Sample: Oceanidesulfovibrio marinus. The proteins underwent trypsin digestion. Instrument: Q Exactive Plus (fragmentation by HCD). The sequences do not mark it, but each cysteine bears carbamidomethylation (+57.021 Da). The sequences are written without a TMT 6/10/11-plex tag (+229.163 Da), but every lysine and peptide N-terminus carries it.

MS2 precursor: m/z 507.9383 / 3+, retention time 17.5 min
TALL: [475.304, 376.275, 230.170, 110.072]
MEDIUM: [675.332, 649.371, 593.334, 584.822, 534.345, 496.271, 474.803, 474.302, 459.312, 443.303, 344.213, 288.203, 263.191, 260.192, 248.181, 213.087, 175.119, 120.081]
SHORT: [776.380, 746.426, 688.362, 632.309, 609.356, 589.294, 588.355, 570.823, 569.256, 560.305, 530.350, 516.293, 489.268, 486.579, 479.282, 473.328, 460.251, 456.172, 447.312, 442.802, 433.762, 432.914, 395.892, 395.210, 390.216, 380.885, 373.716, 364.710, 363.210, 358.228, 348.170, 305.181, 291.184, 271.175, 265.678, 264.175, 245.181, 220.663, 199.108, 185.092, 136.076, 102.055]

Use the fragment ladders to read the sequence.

The precursor sits at m/z 507.9383 with charge 3+, so the neutral mass is 1520.793 Da.

In the y series, reading runs from the C-terminus and begins at water plus a proton (19.018):
y1 376.275: +357.257 = K(+229.16)
y2 447.312: +71.037 = A
y3 534.345: +87.033 = S
y4 649.371: +115.026 = D
y5 746.426: +97.055 = P
Delta mass, final y ion to intact peptide (MH+): 775.37 = residues not identified by this step

b ladder (N-terminus first), start = proton (1.007):
b1 358.228: +357.221 = Q with the terminal +229.16
b2 489.268: +131.040 = M
b3 560.305: +71.037 = A
b4 675.332: +115.027 = D
b5 776.380: +101.048 = T

Result: QMADTPDSAK, 1520.791 Da (calculated).

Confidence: 99%
Fragment annotation:
230.170: intact tag
358.228: b1+
364.710: y5-H2O++
373.716: y5++
376.275: y1+
447.312: y2+
489.268: b2+
534.345: y3+
560.305: b3+
649.371: y4+
675.332: b4+
746.426: y5+
776.380: b5+